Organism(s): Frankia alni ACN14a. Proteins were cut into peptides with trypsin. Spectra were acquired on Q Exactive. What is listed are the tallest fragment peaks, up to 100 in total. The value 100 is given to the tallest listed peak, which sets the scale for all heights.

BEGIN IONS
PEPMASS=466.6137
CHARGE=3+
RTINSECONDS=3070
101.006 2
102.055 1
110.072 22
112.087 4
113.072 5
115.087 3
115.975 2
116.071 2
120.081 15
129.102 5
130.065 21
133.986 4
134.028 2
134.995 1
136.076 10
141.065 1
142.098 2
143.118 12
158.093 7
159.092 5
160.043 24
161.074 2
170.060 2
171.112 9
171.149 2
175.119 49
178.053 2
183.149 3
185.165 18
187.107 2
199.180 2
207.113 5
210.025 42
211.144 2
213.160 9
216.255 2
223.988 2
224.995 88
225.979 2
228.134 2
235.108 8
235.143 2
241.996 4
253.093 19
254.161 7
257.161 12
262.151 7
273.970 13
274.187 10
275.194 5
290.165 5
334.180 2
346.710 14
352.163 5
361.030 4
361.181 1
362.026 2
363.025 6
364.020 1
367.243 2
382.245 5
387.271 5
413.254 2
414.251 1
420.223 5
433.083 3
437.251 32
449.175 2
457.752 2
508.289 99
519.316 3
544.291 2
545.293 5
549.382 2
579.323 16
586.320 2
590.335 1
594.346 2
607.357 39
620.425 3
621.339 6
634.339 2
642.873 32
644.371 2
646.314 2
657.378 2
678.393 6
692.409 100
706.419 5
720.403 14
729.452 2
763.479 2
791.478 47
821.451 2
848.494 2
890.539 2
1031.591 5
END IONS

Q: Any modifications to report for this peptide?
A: No.

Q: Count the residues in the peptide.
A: Length: 12 residues.

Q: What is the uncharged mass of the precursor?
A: Subtract 1.00728 from the m/z and multiply the result by 3: 1396.819 Da.

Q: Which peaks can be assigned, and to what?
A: y1 +R (175.119), y2 +V (274.187), y3 +Y (437.251), y4 +A (508.289), y5 +V (607.357), y6 +V (706.419), y7 +D (821.451), y9 +PL (1031.591), y10++ +R (594.346), y11++ +P (642.873), b2 +LP (211.144), b3 +R (367.243), b6 +PLD (692.409), b6++ (346.710), b7 +V (791.478), b8 +V (890.539), y1-NH3 (158.093), y2-NH3 (257.161), y3-NH3 (420.223), y5-NH3 (590.335), a2 (183.149), a7 (763.479), internal VA-CO (143.118), internal VA (171.112), internal AY-CO (207.113), internal AY (235.108), internal PR (254.161), internal PRPLD (579.323), internal PRPLDV (678.393), immonium R-NH3 (112.087), immonium Y (136.076)

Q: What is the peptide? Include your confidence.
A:
* LPRPLDVVAYVR | 99%

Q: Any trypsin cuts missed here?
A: Missed cleavages: none.

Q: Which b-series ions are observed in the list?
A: b2, b3, b6, b7 and b8.

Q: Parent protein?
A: Octanoyltransferase (lipB, Q0RFE9), residues 86 to 97.

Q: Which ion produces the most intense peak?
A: m/z 692.409 represents b6, namely the first 6 residues (LPRPLD), charge 1+.